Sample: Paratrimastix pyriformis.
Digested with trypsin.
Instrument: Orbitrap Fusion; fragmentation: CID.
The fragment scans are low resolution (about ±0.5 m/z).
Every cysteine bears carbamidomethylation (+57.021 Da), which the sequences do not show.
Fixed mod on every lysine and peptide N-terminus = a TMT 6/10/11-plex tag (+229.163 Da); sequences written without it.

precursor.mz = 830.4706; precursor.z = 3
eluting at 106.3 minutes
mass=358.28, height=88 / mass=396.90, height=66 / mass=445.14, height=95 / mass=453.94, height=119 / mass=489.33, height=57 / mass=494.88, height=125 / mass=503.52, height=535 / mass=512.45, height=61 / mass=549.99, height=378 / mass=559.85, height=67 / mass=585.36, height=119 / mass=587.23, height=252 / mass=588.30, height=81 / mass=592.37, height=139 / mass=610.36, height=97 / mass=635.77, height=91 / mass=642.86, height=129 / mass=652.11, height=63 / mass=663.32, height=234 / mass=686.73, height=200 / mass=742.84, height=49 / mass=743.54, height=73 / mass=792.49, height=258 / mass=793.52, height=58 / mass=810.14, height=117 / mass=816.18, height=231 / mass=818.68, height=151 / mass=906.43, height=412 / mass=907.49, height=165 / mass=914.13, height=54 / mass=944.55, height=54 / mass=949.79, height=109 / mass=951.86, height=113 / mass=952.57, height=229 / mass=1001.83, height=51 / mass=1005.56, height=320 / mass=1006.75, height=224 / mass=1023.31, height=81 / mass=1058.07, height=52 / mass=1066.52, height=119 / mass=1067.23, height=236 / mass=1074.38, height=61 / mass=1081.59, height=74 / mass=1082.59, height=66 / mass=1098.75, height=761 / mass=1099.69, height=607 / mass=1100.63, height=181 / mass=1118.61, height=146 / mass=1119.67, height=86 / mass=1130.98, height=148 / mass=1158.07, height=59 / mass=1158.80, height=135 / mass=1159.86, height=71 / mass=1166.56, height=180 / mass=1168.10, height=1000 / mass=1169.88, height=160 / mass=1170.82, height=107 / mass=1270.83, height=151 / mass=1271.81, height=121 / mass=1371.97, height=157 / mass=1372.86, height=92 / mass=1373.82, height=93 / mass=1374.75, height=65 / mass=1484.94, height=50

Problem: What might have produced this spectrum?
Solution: QSFAENVLTTAPGKPFPAR - firm, 99%

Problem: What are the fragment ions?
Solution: y5 (587.23); y6 +K (944.55); y7 +G (1001.83); y8 +P (1098.75); y8^2+ (549.99); y9 +A (1169.88); y9^2+ (585.36); y10 +T (1270.83); y10^2+ (635.77); y11 +T (1371.97); y11^2+ (686.73); y12 +L (1484.94); y12^2+ (742.84); y15^2+ +ENV (914.13); y16^2+ +A (949.79); y17^2+ +F (1023.31); y18^2+ +S (1066.52); b1 +Q (358.28); b2 +S (445.14); b3 +F (592.37); b4 +A (663.32); b5^2+ +E (396.90); b6 +N (906.43); b6^2+ (453.94); b7 +V (1005.56); b7^2+ (503.52); b8 +L (1118.61); b8^2+ (559.85); b9^2+ +T (610.36); b16^2+ (1074.38); b18^2+ +PA (1158.07); y8-NH3 (1081.59); b10-H2O^2+ (652.11); b11-H2O (1373.82); b5 or y13^2+ (792.49); y5 isotope (588.30); b6 isotope (907.49); b7 isotope (1006.75); y8 isotope (1099.69); b8 isotope (1119.67); y9 isotope (1170.82); y10 isotope (1271.81); y11 isotope (1372.86)

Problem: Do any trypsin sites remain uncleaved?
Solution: Missed sites: 0.